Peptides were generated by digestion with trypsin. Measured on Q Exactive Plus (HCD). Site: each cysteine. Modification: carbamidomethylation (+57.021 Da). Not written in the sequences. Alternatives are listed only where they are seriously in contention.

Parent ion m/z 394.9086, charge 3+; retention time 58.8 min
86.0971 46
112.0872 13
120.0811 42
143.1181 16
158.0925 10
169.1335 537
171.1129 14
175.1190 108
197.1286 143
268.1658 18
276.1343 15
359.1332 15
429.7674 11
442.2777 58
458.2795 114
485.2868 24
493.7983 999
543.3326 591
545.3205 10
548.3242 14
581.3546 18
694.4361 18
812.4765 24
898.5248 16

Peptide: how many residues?
Its length is 11 residues.

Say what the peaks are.
175.12 = y1; 442.28 = y4; 429.77 = y7^2; 458.28 = y8^2; 493.80 = y9^2; 543.33 = y10^2; 197.13 = b2; 268.17 = b3; 158.09 = y1-NH3; 581.35 = y5-NH3; 694.44 = y6-NH3; 898.52 = y8-NH3; 485.29 = y9-NH3^2; 169.13 = a2; 143.12 = int. VA-CO; 171.11 = int. VA; 276.13 = int. AGF; 86.10 = immonium L/I; 112.09 = immonium R-NH3; 120.08 = immonium F

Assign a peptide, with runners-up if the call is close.
PVAGFLRPAVR [99%]

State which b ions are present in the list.
b2 and b3.

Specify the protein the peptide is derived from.
60S ribosomal protein L13 (WBGene00204999, A0A2A6BUB5, Pristionchus pacificus), residues 50 to 60.

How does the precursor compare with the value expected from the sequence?
The theoretical m/z is 394.9084, which gives an error of +0.6 ppm.